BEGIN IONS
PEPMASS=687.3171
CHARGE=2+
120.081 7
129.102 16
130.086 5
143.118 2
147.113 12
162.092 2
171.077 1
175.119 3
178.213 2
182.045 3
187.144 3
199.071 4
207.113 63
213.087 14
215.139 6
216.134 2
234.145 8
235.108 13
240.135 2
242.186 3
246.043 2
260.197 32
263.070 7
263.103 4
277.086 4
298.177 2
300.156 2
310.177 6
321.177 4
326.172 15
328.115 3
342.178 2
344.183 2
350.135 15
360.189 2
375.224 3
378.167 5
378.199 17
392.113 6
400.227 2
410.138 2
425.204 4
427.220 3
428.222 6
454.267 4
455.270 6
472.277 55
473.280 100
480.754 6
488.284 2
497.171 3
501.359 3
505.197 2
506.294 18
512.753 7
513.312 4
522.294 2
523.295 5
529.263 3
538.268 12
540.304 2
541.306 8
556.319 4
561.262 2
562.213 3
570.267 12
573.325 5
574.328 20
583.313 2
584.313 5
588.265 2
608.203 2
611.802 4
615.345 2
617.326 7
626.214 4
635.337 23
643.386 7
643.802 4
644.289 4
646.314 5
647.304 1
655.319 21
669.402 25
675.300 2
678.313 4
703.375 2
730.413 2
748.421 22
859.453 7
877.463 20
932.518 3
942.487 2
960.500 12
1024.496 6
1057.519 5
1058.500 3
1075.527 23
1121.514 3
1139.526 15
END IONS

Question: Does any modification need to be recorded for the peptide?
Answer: The answer is yes: oxidation on M4.

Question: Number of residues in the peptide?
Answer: Length: 12 residues.

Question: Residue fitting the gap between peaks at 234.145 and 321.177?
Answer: Taking the difference yields 87.032, in agreement with serine (S), residue mass 87.032.

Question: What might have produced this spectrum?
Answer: SFDM(+15.99)EIEKGSSK
Conf.: 99%

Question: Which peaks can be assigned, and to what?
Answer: 120.081 imm(F), 129.102 y1-H2O, 130.086 y1-NH3, 147.113 y1, 207.113 a2, 216.134 y2-H2O, 234.145 y2, 235.108 b2, 321.177 y3, 350.135 b3, 360.189 y4-H2O, 378.199 y4, 392.113 int(DM(+15.99)E), 410.138 int(FDM(+15.99)), 480.754 y9-CH4SO²⁺, 488.284 y5-H2O, 497.171 b4, 505.197 int(DM(+15.99)EI), 506.294 y5, 512.753 y9²⁺, 538.268 y10-CH4SO²⁺, 561.262 y10-H2O²⁺, 562.213 b5-CH4SO, 570.267 y10²⁺, 608.203 b5-H2O, 611.802 y11-CH4SO²⁺, 617.326 y6-H2O, 626.214 b5, 635.337 y6, 643.802 y11²⁺, 655.319 p-CH4SO²⁺, 675.300 b6-CH4SO, 678.313 p-H2O²⁺, 730.413 y7-H2O, 748.421 y7, 859.453 y8-H2O, 877.463 y8, 960.500 y9-CH4SO, 1024.496 y9, 1075.527 y10-CH4SO, 1121.514 y10-H2O, 1139.526 y10

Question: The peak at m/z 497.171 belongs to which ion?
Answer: That's b4 at m/z 497.171, in other words the first 4 residues (SFDM), charge 1+.

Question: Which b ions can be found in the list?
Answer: b2, b3, b4 and b5.